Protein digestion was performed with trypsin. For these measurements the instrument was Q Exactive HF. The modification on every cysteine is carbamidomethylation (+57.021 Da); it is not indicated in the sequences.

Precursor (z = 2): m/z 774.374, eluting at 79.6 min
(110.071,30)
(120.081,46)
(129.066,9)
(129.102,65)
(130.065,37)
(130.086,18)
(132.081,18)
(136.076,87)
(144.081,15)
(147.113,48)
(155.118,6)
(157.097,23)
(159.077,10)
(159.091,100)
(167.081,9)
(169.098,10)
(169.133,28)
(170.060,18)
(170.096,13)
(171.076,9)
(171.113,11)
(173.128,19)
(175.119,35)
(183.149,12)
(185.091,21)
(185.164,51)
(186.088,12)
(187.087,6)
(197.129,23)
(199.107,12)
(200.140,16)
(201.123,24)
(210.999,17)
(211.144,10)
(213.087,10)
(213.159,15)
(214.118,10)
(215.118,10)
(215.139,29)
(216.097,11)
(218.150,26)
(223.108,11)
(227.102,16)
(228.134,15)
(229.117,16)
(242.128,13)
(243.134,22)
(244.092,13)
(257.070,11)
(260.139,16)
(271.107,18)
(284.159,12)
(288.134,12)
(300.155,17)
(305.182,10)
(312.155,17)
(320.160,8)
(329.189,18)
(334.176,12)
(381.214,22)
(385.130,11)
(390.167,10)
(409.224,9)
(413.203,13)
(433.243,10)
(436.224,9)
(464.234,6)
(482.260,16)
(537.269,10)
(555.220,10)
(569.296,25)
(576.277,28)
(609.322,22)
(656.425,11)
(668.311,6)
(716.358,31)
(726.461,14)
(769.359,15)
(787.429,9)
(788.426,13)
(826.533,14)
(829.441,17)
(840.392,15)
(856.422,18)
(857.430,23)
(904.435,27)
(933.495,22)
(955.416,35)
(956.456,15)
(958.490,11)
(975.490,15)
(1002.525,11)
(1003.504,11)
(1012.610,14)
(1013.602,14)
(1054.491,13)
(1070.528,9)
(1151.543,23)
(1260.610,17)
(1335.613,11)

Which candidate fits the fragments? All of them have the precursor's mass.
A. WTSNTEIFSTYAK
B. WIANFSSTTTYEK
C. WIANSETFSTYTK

Option A.

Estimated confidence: firm
Labelled peaks: 147.11 = y1; 218.15 = y2; 381.21 = y3; 482.26 = y4; 569.30 = y5; 716.36 = y6; 829.44 = y7; 958.49 = y8; 1260.61 = y11; 288.13 = b2; 129.10 = y1-18; 130.09 = y1-17; 200.14 = y2-18; 201.12 = y2-17; 260.14 = a2; 120.08 = imm F; 136.08 = imm Y; 159.09 = imm W